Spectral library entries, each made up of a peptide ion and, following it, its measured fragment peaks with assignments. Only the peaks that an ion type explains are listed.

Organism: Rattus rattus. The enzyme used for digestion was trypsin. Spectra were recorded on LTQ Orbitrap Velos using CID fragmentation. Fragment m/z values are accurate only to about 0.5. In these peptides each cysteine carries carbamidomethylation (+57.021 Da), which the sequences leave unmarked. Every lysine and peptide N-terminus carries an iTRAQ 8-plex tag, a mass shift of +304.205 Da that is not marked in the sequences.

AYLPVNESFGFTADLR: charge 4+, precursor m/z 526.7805
  288.3/12 (y2)
  326.8/37 (b3++)
  375.4/10 (b4++)
  376.4/14 (b1)
  403.3/16 (y3)
  474.3/30 (y4)
  475.4/4 (y4 isotope)
  539.3/81 (b2)
  540.3/16 (b2 isotope)
  575.4/32 (y5)
  576.4/7 (y5 isotope)
  580.9/10 (b8-H2O++)
  620.0/11 (y11-H2O++)
  628.9/8 (y11++)
  652.5/83 (b3)
  653.4/16 (b3 isotope)
  692.1/25 (b10++)
  722.5/8 (y6)
  727.1/100 (y13++)
  731.4/8 (b4-H2O)
  732.5/3 (b4-H2O isotope)
  761.5/5 (y7-H2O)
  779.5/12 (y7)
  780.4/3 (y7 isotope)
  848.6/5 (b5)
Estimated confidence: 99%